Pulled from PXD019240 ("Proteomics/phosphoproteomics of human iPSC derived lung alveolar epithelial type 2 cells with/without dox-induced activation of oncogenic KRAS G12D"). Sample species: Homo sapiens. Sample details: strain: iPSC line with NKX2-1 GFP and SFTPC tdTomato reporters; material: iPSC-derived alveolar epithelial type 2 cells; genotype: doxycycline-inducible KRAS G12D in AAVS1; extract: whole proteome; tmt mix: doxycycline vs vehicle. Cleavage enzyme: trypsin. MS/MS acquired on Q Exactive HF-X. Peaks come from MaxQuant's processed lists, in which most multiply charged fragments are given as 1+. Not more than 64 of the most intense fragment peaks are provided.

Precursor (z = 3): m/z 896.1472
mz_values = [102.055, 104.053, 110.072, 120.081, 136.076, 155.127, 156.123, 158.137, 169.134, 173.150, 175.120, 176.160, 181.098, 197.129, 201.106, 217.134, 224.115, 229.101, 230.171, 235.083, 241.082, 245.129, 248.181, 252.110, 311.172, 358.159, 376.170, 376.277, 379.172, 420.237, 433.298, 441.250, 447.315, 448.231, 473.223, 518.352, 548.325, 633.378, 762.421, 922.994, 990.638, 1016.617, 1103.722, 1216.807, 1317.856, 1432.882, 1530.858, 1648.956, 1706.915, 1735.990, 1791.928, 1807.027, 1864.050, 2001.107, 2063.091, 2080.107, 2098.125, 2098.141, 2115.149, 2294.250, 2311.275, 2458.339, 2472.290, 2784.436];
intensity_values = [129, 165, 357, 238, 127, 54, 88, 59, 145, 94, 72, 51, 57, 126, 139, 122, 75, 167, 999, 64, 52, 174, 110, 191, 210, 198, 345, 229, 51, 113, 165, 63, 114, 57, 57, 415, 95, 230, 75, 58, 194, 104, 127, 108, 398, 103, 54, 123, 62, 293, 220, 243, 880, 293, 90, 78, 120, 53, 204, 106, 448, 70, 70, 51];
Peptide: MPFPVNHGASSEDTLLK(tmt)DAAK(tmt) - 99%
Modifications: a TMT 6/10/11-plex tag on K17 and a TMT 6/10/11-plex tag on K21
Precursor mass error: -0.2 ppm
Explained intensity: 80%
Bond coverage: 18 of 20
Taxon: Homo sapiens
Peak annotations: [(102.055, "immonium E"), (104.053, "immonium M"), (110.072, "immonium H"), (120.081, "immonium F"), (169.134, "int PV-CO"), (197.129, "int PV"), (201.106, "a2+"), (217.134, "int PF-CO"), (224.115, "int NH-CO"), (229.101, "b2+"), (230.171, "intact tag"), (245.129, "int PF"), (252.110, "int NH"), (311.172, "int PVN"), (358.159, "b3-H2O+"), (376.170, "b3+"), (376.277, "y1+"), (441.250, "int PFPV"), (447.315, "y2+"), (448.231, "int PVNH"), (473.223, "b4+"), (518.352, "y3+"), (633.378, "y4+"), (990.638, "y5+"), (1103.722, "y6+"), (1216.807, "y7+"), (1317.856, "y8+"), (1432.882, "y9+"), (1648.956, "y11+"), (1735.990, "y12+"), (1807.027, "y13+"), (1864.050, "y14+"), (2001.107, "y15+"), (2098.125, "y16-NH3+"), (2115.149, "y16+"), (2294.250, "y18-NH3+"), (2311.275, "y18+"), (2458.339, "y19+")]